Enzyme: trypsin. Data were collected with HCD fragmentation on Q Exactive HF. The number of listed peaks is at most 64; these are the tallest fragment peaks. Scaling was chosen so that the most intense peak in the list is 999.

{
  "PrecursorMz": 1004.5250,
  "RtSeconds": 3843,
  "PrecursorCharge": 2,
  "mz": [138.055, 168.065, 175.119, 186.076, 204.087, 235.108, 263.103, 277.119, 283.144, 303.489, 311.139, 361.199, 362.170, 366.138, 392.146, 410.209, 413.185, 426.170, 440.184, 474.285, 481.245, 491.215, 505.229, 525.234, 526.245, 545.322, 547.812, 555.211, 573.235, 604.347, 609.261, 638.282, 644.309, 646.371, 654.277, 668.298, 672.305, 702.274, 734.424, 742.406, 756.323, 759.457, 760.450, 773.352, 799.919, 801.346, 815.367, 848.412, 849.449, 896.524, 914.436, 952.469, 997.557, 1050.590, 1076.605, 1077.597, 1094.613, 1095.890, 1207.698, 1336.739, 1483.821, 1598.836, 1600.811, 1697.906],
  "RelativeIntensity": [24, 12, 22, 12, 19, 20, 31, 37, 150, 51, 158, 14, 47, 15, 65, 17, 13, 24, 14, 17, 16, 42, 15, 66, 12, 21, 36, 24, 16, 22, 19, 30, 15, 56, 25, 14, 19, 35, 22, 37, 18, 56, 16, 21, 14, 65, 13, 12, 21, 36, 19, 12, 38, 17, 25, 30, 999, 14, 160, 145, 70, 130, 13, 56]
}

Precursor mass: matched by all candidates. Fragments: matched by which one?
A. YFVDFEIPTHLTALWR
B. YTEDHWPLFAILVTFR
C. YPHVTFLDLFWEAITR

The peptide is YFVDFEIPTHLTALWR (A). Matched b and y ions by option: 25 for A, 1 for B and 1 for C.

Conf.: 99%
Annotation: 1094.613 (y9), 1207.698 (y10), 311.139 (b2), 283.144 (a2), 1336.739 (y11), 1598.836 (y13), 1483.821 (y12), 525.234 (b4), 392.146 (internal DFE), 801.346 (b6), 759.457 (y6), 1697.906 (y14), 646.371 (y5), 362.170 (internal FVD), 491.215 (internal VDFE), 997.557 (y8), 742.406 (y12^2), 277.119 (internal FE), 896.524 (y7), 547.812 (y9^2), 263.103 (internal DF), 1077.597 (y9-NH3), 1076.605 (y9-H2O), 175.119 (y1), 604.347 (y10^2), 849.449 (y14^2), 773.352 (a6), 545.322 (y4), 235.108 (internal DF-CO), 914.436 (b7), 672.305 (b5), 474.285 (y3), 410.209 (b3), 505.229 (internal DFEI), 644.309 (a5), 361.199 (y2), 799.919 (y13^2)